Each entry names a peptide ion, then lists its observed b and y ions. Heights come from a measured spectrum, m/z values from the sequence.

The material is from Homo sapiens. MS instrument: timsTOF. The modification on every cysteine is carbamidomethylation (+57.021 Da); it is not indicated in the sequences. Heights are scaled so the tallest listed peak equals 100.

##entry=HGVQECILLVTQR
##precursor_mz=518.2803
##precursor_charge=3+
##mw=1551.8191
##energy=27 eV
mass=503.294, rel=100, assignment=y4 | mass=616.378, rel=64, assignment=y5 | mass=824.372, rel=41, assignment=b7 | mass=356.148, rel=41, assignment=b6^2+ | mass=711.288, rel=37, assignment=b6 |
mass=422.215, rel=29, assignment=b4 | mass=729.462, rel=26, assignment=y6 | mass=404.225, rel=19, assignment=y3 | mass=551.257, rel=18, assignment=b5 | mass=469.232, rel=16, assignment=b8^2+ |
mass=1050.540, rel=16, assignment=b9 | mass=842.546, rel=11, assignment=y7 | mass=937.456, rel=10, assignment=b8 | mass=294.156, rel=10, assignment=b3 | mass=1002.576, rel=9, assignment=y8 |
mass=303.178, rel=9, assignment=y2

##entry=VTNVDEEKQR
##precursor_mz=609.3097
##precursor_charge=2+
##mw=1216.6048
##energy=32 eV
mass=804.385, rel=100, assignment=y6 | mass=414.235, rel=58, assignment=b4 | mass=315.166, rel=52, assignment=b3 | mass=689.358, rel=40, assignment=y5 | mass=1118.544, rel=38, assignment=y9 |
mass=903.453, rel=38, assignment=y7 | mass=431.272, rel=34, assignment=y3 | mass=1043.500, rel=33, assignment=b9 | mass=658.304, rel=31, assignment=b6 | mass=1017.496, rel=24, assignment=y8

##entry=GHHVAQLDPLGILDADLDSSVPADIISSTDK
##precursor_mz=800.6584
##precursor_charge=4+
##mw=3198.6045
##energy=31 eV
mass=619.836, rel=100, assignment=b12^2+ | mass=523.772, rel=88, assignment=y10^2+ | mass=1046.536, rel=74, assignment=y10 | mass=563.294, rel=50, assignment=b11^2+ | mass=534.783, rel=47, assignment=b10^2+ |
mass=1161.590, rel=43, assignment=b23^2+ | mass=573.306, rel=42, assignment=y11^2+ | mass=478.241, rel=40, assignment=b9^2+ | mass=1145.605, rel=36, assignment=y11 | mass=332.147, rel=36, assignment=b3 |
mass=676.378, rel=36, assignment=b13^2+ | mass=650.336, rel=35, assignment=y6 | mass=1171.602, rel=35, assignment=y23^2+ | mass=981.481, rel=32, assignment=y19^2+ | mass=1028.011, rel=32, assignment=b20^2+ |
mass=1219.103, rel=30, assignment=b24^2+ | mass=372.201, rel=30, assignment=b7^2+ | mass=1125.580, rel=28, assignment=b11 | mass=429.714, rel=27, assignment=b8^2+ | mass=1077.545, rel=27, assignment=b21^2+ |
mass=1068.558, rel=25, assignment=b10 | mass=537.251, rel=25, assignment=y5 | mass=949.484, rel=25, assignment=y9 | mass=1038.023, rel=24, assignment=y20^2+ | mass=883.465, rel=24, assignment=b17^2+ |
mass=450.219, rel=20, assignment=y4 | mass=984.495, rel=20, assignment=b19^2+ | mass=858.422, rel=20, assignment=b8 | mass=878.447, rel=19, assignment=y8 | mass=940.979, rel=16, assignment=b18^2+ |
mass=1232.637, rel=16, assignment=y12 | mass=1238.664, rel=15, assignment=b12 | mass=630.311, rel=15, assignment=b6 | mass=826.923, rel=14, assignment=b16^2+ | mass=1434.696, rel=14, assignment=y14 |
mass=743.395, rel=10, assignment=b7 | mass=502.252, rel=10, assignment=b5

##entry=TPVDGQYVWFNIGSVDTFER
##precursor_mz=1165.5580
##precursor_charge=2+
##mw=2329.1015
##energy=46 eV
mass=1193.563, rel=100, assignment=b10 | mass=860.415, rel=98, assignment=b8 | mass=1284.622, rel=97, assignment=y11 | mass=761.346, rel=78, assignment=b7 | mass=1046.494, rel=77, assignment=b9 |
mass=1137.553, rel=77, assignment=y10 | mass=598.283, rel=73, assignment=b6 | mass=853.405, rel=70, assignment=y7 | mass=1023.511, rel=67, assignment=y9 | mass=413.203, rel=66, assignment=b4 |
mass=667.305, rel=57, assignment=y5 | mass=1470.701, rel=45, assignment=y12 | mass=766.373, rel=30, assignment=y6 | mass=910.427, rel=30, assignment=y8 | mass=1420.690, rel=30, assignment=b12

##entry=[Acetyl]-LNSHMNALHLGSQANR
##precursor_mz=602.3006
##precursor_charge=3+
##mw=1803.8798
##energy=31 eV
mass=632.311, rel=100, assignment=y6 | mass=745.395, rel=98, assignment=y7 | mass=533.791, rel=87, assignment=y10^2+ | mass=587.295, rel=75, assignment=b10^2+ | mass=270.145, rel=74, assignment=b2 |
mass=494.236, rel=69, assignment=b4 | mass=530.753, rel=64, assignment=b9^2+ | mass=590.813, rel=60, assignment=y11^2+ | mass=441.731, rel=55, assignment=y8^2+ | mass=825.400, rel=42, assignment=y15^2+ |
mass=656.333, rel=38, assignment=y12^2+ | mass=810.356, rel=37, assignment=b7 | mass=289.162, rel=36, assignment=y2 | mass=724.862, rel=36, assignment=y13^2+ | mass=995.538, rel=31, assignment=y9 |
mass=739.319, rel=28, assignment=b6 | mass=923.440, rel=23, assignment=b8 | mass=575.290, rel=21, assignment=y5 | mass=1180.618, rel=21, assignment=y11 | mass=882.454, rel=15, assignment=y8

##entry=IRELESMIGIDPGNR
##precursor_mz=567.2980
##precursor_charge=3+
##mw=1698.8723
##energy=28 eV
mass=336.177, rel=100, assignment=y6^2+ | mass=443.236, rel=95, assignment=y4 | mass=859.434, rel=93, assignment=b7 | mass=346.183, rel=76, assignment=y3 | mass=728.369, rel=62, assignment=y7 |
mass=728.394, rel=55, assignment=b6 | mass=706.366, rel=53, assignment=b13^2+ | mass=671.347, rel=51, assignment=y6 | mass=972.493, rel=43, assignment=y9 | mass=558.263, rel=39, assignment=y5 |
mass=972.518, rel=38, assignment=b8 | mass=641.362, rel=36, assignment=b5 | mass=399.235, rel=34, assignment=b3 | mass=841.453, rel=34, assignment=y8 | mass=1029.540, rel=24, assignment=b9 |
mass=530.266, rel=24, assignment=y10^2+

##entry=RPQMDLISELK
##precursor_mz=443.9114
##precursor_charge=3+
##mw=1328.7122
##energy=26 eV
mass=476.271, rel=100, assignment=y4 | mass=314.647, rel=62, assignment=b5^2+ | mass=589.356, rel=54, assignment=y5 | mass=628.287, rel=54, assignment=b5 | mass=741.371, rel=43, assignment=b6 |
mass=254.161, rel=43, assignment=b2 | mass=260.197, rel=37, assignment=y2 | mass=382.220, rel=37, assignment=b3 | mass=389.239, rel=24, assignment=y3 | mass=702.440, rel=24, assignment=y6 |
mass=817.467, rel=19, assignment=y7

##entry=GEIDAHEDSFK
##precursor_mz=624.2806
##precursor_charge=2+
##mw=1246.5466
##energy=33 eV
mass=948.406, rel=100, assignment=y8 | mass=867.348, rel=62, assignment=b8 | mass=294.181, rel=46, assignment=y2 | mass=1061.490, rel=44, assignment=y9 | mass=381.213, rel=43, assignment=y3 |
mass=300.155, rel=42, assignment=b3 | mass=415.182, rel=32, assignment=b4 | mass=486.219, rel=32, assignment=b5 | mass=625.283, rel=32, assignment=y5 | mass=496.240, rel=31, assignment=y4 |
mass=623.278, rel=30, assignment=b6 | mass=1101.448, rel=30, assignment=b10 | mass=752.321, rel=28, assignment=b7 | mass=833.379, rel=28, assignment=y7 | mass=954.380, rel=24, assignment=b9 |
mass=762.342, rel=21, assignment=y6

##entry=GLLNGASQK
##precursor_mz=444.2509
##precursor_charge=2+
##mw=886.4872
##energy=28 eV
mass=490.262, rel=100, assignment=y5 | mass=604.305, rel=54, assignment=y6 | mass=433.241, rel=30, assignment=y4 | mass=284.197, rel=24, assignment=b3 | mass=362.203, rel=24, assignment=y3 |
mass=717.389, rel=19, assignment=y7 | mass=455.261, rel=14, assignment=b5

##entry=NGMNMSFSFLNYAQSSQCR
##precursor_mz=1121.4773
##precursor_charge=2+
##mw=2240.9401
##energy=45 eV
mass=635.228, rel=100, assignment=b6 | mass=637.272, rel=78, assignment=y5 | mass=869.328, rel=73, assignment=b8 | mass=1129.480, rel=72, assignment=b10 | mass=303.112, rel=65, assignment=b3 |
mass=765.331, rel=62, assignment=y6 | mass=836.368, rel=59, assignment=y7 | mass=463.208, rel=58, assignment=y3 | mass=1460.659, rel=57, assignment=y12 | mass=782.296, rel=56, assignment=b7 |
mass=1373.627, rel=49, assignment=y11 | mass=550.240, rel=48, assignment=y4 | mass=999.431, rel=46, assignment=y8 | mass=1226.558, rel=39, assignment=y10 | mass=1605.682, rel=35, assignment=b14 |
mass=1016.396, rel=29, assignment=b9 | mass=1113.474, rel=29, assignment=y9 | mass=548.196, rel=28, assignment=b5 | mass=1477.624, rel=25, assignment=b13 | mass=417.155, rel=24, assignment=b4 |
mass=1607.727, rel=22, assignment=y13

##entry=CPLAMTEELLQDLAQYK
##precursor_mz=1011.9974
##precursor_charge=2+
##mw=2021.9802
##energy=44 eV
mass=622.356, rel=100, assignment=y5 | mass=371.175, rel=98, assignment=b3 | mass=442.212, rel=83, assignment=b4 | mass=865.441, rel=77, assignment=y7 | mass=573.252, rel=68, assignment=b5 |
mass=737.383, rel=62, assignment=y6 | mass=932.385, rel=59, assignment=b8 | mass=978.525, rel=57, assignment=y8 | mass=1158.553, rel=55, assignment=b10 | mass=1045.469, rel=51, assignment=b9 |
mass=1286.612, rel=50, assignment=b11 | mass=1091.609, rel=47, assignment=y9 | mass=1450.742, rel=44, assignment=y12 | mass=803.343, rel=42, assignment=b7 | mass=310.176, rel=41, assignment=y2 |
mass=438.235, rel=36, assignment=y3 | mass=1514.723, rel=32, assignment=b13 | mass=509.272, rel=29, assignment=y4 | mass=1652.820, rel=24, assignment=y14

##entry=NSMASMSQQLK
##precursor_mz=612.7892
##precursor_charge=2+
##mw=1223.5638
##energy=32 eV
mass=821.419, rel=100, assignment=y7 | mass=333.123, rel=53, assignment=b3 | mass=892.456, rel=52, assignment=y8 | mass=603.346, rel=42, assignment=y5 | mass=491.192, rel=41, assignment=b5 |
mass=734.387, rel=26, assignment=y6 | mass=404.160, rel=23, assignment=b4 | mass=965.382, rel=20, assignment=b9 | mass=516.314, rel=19, assignment=y4 | mass=202.082, rel=19, assignment=b2 |
mass=388.255, rel=18, assignment=y3 | mass=622.232, rel=18, assignment=b6 | mass=1110.528, rel=16, assignment=y10 | mass=260.197, rel=14, assignment=y2 | mass=1078.466, rel=12, assignment=b10 |
mass=1023.496, rel=11, assignment=y9

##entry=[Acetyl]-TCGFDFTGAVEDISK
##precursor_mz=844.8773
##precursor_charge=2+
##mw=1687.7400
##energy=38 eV
mass=770.281, rel=100, assignment=b6 | mass=690.367, rel=88, assignment=y6 | mass=508.186, rel=84, assignment=b4 | mass=304.096, rel=75, assignment=b2 | mass=623.213, rel=70, assignment=b5 |
mass=347.229, rel=65, assignment=y3 | mass=591.298, rel=65, assignment=y5 | mass=234.145, rel=56, assignment=y2 | mass=462.256, rel=44, assignment=y4 | mass=1066.542, rel=44, assignment=y10 |
mass=1227.499, rel=42, assignment=b11 | mass=919.473, rel=40, assignment=y9 | mass=361.118, rel=38, assignment=b3 | mass=1181.568, rel=38, assignment=y11 | mass=999.388, rel=36, assignment=b9 |
mass=818.425, rel=35, assignment=y8 | mass=1328.637, rel=32, assignment=y12 | mass=871.329, rel=29, assignment=b7 | mass=1455.610, rel=29, assignment=b13 | mass=1385.658, rel=28, assignment=y13 |
mass=1098.456, rel=24, assignment=b10 | mass=928.351, rel=23, assignment=b8 | mass=761.404, rel=19, assignment=y7